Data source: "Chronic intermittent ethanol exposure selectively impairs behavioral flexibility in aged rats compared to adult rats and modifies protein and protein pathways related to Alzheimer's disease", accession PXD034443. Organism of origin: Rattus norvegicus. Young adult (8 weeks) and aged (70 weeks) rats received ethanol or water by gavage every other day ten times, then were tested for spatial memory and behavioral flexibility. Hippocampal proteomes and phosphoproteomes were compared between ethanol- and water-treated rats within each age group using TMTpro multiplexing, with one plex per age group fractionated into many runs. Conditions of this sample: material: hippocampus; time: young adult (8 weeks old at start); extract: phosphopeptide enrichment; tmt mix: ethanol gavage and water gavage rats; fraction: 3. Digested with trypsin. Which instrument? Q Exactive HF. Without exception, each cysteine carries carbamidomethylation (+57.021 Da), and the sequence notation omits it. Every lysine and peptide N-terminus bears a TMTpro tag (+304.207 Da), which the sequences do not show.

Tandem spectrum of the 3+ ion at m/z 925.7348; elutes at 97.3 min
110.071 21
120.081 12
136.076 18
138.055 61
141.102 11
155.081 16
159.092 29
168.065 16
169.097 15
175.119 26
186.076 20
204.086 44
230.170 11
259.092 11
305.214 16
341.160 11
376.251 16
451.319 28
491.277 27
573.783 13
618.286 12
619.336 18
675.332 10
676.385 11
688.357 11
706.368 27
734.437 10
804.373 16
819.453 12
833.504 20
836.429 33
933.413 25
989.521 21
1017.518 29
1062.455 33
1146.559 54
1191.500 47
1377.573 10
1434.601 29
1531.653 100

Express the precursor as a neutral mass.
From (m/z − 1.00728) × 3 we get 2774.183 Da.

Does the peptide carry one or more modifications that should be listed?
Yes. On the peptide: phosphorylation on S6.

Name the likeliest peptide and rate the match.
ADQSIS[Phospho]EEPGWEEEEEELER
Confidence: 99%
Competing matches: none

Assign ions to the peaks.
int PG (155.081); immonium W (159.092); y1 (175.119); int EE (259.092); whole tag (305.214); int PGW (341.160); b1 (376.251); b2 (491.277); b3 (619.336); y5 (675.332); b4-18 (688.357); b4 (706.368); y6 (804.373); b5 (819.453); y7 (933.413); b7-98 (1017.518); y8 (1062.455); b8-98 (1146.559); y9 (1191.500); y10 (1377.573); y11 (1434.601); y12 (1531.653)

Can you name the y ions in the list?
y1, y5, y6, y7, y8, y9, y10, y11 and y12.

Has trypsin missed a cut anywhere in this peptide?
No, none.

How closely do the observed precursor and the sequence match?
Against the calculated m/z of 925.7329, the error is +2.1 ppm.

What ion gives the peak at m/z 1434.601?
What appears at m/z 1434.601 is y11, namely the last 11 residues (GWEEEEEELER), charge 1+.